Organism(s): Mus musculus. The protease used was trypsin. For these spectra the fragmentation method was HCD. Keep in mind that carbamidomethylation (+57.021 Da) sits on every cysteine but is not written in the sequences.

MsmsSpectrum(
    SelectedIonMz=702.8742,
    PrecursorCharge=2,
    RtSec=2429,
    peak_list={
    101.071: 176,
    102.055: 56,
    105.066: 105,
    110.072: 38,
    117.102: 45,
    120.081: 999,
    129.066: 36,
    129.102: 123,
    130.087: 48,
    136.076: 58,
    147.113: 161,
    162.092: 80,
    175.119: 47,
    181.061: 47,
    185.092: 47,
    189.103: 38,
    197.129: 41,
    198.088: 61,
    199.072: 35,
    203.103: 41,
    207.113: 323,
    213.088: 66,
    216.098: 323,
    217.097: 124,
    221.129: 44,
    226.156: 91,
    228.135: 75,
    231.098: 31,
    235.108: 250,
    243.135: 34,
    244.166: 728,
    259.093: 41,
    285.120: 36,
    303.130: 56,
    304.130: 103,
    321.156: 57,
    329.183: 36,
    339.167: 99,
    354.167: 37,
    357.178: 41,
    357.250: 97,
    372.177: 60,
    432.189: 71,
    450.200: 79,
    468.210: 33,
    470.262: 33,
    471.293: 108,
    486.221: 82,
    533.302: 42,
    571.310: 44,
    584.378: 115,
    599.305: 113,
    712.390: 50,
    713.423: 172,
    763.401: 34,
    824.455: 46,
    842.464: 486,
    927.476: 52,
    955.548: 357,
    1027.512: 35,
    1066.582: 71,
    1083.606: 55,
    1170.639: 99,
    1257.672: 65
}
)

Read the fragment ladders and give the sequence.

Given a precursor m/z of 702.8742 and a charge of 2+, the neutral mass equals 1403.734 Da.

y ladder as read from the C-terminus, with water plus a proton (19.018) as the base:
y1 147.113: +128.095 = K
y2 244.166: +97.053 = P
y3 357.250: +113.084 = L/I
y4 471.293: +114.043 = N
y5 584.378: +113.085 = L/I
y6 713.423: +129.045 = E
y7 842.464: +129.041 = E
y8 955.548: +113.084 = L/I
y9 1083.606: +128.058 = Q
y10 1170.639: +87.033 = S
y11 1257.672: +87.033 = S
Between the last y ion and the whole peptide (MH+): 147.07 = F

b series, reading in from the N-terminus, initial value a proton (1.007):
b2 235.108: +234.101 = a gap consistent with A + Y, or F + S, or H + P
b4 450.200: +215.092 = a gap consistent with N + T, or Q + S

The matching peptide is FSSQIEELNLPK; 1403.730 Da is its calculated mass. Note that the steps do not separate L from I.

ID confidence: very strong, 99%
Ion assignments:
101.07: imm Q
102.06: imm E
120.08: imm F
129.10: y(1)-18
130.09: y(1)-17
147.11: y(1)
198.09: int. SQ-18
207.11: a(2)
216.10: int. SQ
217.10: b(2)-18
226.16: y(2)-18
228.14: int. LN
231.10: int. EE-28
235.11: b(2)
243.14: int. IE
244.17: y(2)
259.09: int. EE
285.12: int. SSQ-18
303.13: int. SSQ
304.13: b(3)-18
329.18: int. SQI
339.17: int. ELN-18
354.17: int. IEE-18
357.18: int. ELN
357.25: y(3)
372.18: int. IEE
432.19: b(4)-18
450.20: b(4)
470.26: int. ELNL
471.29: y(4)
486.22: int. EELN
533.30: y(9)-18^2
584.38: y(5)
713.42: y(6)
824.46: y(7)-18
842.46: y(7)
955.55: y(8)
1066.58: y(9)-17
1083.61: y(9)
1170.64: y(10)
1257.67: y(11)